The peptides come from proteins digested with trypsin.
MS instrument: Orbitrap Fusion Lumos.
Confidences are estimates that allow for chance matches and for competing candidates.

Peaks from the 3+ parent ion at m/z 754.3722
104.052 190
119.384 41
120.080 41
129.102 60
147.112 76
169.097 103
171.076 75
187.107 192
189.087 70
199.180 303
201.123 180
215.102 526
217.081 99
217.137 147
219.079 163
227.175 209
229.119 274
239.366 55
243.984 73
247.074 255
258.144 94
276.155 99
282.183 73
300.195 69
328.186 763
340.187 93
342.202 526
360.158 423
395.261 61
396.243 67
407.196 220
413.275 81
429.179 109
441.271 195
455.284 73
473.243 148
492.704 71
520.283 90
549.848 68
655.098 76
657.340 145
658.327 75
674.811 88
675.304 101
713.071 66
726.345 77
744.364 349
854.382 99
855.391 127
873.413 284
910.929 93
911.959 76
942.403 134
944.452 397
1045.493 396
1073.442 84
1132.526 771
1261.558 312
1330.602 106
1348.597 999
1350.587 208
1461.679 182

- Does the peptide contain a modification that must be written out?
  None to report.

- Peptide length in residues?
  20 amino acid residues.

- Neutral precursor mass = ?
  It comes to 2260.095 Da, via (m/z − 1.00728) × 3.

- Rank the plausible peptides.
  {"VDILLDMLSESTAESHLMEK": "very strong, 99%"}

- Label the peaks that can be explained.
  y12 at 1348.597; y10 at 1132.526; b3 at 328.186; DIL internal at 342.202; b2 at 215.102; LDM internal at 360.158; y8 at 944.452; y9 at 1045.493; y6 at 744.364; y11 at 1261.558; IL-CO internal at 199.180; y7 at 873.413; DI internal at 229.119; DM internal at 247.074; y3 at 407.196; IL internal at 227.175; b4 at 441.271; a2 at 187.107; Imm-M at 104.052; y13 at 1461.679; LS internal at 201.123; DM-CO internal at 219.079; LLDM internal at 473.243; y5 at 657.340; y7-H2O at 855.391; y12-H2O at 1330.602; y15++ at 854.382; SE internal at 217.081; y2 at 276.155; y2-H2O at 258.144; y16++ at 910.929; y4 at 520.283; y12++ at 674.811; a4 at 413.275; y1 at 147.112; ST-H2O internal at 171.076; DILL internal at 455.284; ST internal at 189.087; a3 at 300.195; y1-H2O at 129.102